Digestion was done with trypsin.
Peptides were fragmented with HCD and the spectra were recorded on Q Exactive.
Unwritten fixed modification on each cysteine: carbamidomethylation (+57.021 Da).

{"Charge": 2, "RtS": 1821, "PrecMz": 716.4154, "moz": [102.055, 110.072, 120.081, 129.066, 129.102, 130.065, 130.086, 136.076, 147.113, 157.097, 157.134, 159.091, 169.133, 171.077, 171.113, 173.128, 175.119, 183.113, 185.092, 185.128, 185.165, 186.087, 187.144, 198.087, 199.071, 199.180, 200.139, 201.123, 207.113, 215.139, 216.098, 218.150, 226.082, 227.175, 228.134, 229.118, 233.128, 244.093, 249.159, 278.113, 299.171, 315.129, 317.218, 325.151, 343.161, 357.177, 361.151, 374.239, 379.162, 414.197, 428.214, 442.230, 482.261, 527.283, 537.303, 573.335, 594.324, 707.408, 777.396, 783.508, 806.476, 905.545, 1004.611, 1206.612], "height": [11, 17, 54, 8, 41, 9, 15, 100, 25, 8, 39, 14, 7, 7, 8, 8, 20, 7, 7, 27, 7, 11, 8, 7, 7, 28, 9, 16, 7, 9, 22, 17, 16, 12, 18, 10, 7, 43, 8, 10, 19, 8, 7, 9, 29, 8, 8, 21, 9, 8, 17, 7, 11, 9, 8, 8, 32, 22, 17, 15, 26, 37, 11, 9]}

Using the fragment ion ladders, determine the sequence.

The precursor is at m/z 716.4154, its charge is 2+, and its neutral mass is 1430.816 Da.

y series, C-terminal end first, starting from the mass of water plus a proton (19.018):
y1 147.113: +128.095 = K
y2 218.150: +71.037 = A
y3 317.218: +99.068 = V
y4 374.239: +57.021 = G
y5 537.303: +163.064 = Y
y6 594.324: +57.021 = G
y7 707.408: +113.084 = L/I
y8 806.476: +99.068 = V
y9 905.545: +99.069 = V
y10 1004.611: +99.066 = V
Last y ion to MH+: 427.21 = a gap (residues unknown)

b-ion series, N-terminus onward, starting at 1.007 (a proton):
b2 185.128: +184.121 = a gap that could be A + L/I
b3 299.171: +114.043 = N
b4 428.214: +129.043 = E
b5 527.283: +99.069 = V

Partial sequence: {184.121}NEVVVLGYGVAK. L = Leu or Ile.

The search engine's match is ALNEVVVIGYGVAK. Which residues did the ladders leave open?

184.121 Da is AL, whose residues add up to 184.121.
Whole peptide: calculated 1430.813 Da, measured 1430.816.

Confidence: probable, 95%
Ion assignments: 136.08 (Y immonium), 244.09 (int(NE)), 129.10 (y1-18), 157.13 (a2), 905.55 (y9), 594.32 (y6), 343.16 (int(NEV)), 185.13 (b2), 806.48 (y8), 147.11 (y1), 216.10 (int(NE-28)), 707.41 (y7), 374.24 (y4), 299.17 (b3), 228.13 (int(LN)), 218.15 (y2), 428.21 (b4), 226.08 (int(NE-18)), 201.12 (y2-17), 130.09 (y1-17), 1004.61 (y10), 102.06 (E immonium), 229.12 (int(EV)), 278.11 (int(GYG)), 325.15 (int(NEV-18)), 200.14 (y2-18), 527.28 (b5), 537.30 (y5), 171.11 (int(IG)), 157.10 (int(GV)), 357.18 (int(LNE)), 317.22 (y3), 442.23 (int(NEVV))